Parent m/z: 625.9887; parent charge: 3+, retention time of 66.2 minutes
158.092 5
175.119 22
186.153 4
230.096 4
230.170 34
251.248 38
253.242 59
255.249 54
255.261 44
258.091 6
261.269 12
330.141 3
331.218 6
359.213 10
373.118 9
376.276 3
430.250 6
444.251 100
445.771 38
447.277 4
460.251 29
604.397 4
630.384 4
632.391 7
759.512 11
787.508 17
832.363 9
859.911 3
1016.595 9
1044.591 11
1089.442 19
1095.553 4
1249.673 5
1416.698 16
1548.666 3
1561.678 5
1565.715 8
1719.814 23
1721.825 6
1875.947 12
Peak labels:
y1-NH3+ 158.092
y1+ 175.119
intact tag 230.170
y3-NH3+ 330.141
a1+ 331.218
b1+ 359.213
PC(cam)D internal 373.118
b2+ 430.250
y4+ 460.251
a3+ 759.512
b3+ 787.508
y7+ 832.363
a5+ 1016.595
b5+ 1044.591
y9+ 1089.442
b8+ 1416.698
parent+ 1875.947
Potential peptides:
- (tmt)-EAK(tmt)PC(cam)PC(cam)DIGDR	firm
Chemical formula: C72[13C]8H132N20[15N]2O25S2; Mass error: +3.1 ppm; Share of listed intensity explained: 34%; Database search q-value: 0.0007; Source protein: Carboxymethylenebutenolidase homolog (A0A3Q2DTG9); Protein positions: 4-15; Protein's organism: Cyprinodon variegatus; Observed mass: 1874.944 Da; Cleavage: one end was not made by the enzyme

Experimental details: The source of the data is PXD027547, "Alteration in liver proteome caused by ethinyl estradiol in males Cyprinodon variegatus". Sample source (organism): Cyprinodon variegatus. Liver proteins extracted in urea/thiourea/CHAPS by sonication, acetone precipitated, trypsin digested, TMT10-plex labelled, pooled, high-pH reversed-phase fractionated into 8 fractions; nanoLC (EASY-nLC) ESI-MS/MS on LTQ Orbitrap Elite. Recorded for this sample: run type: fraction series; material: liver; sex: male; TMT mix: 5 ethinyl estradiol 100 ng/L pools and 5 solvent control (DMSO) pools; time: 7 days exposure. The peptides result from digestion with trypsin. Acquired on LTQ Orbitrap Elite.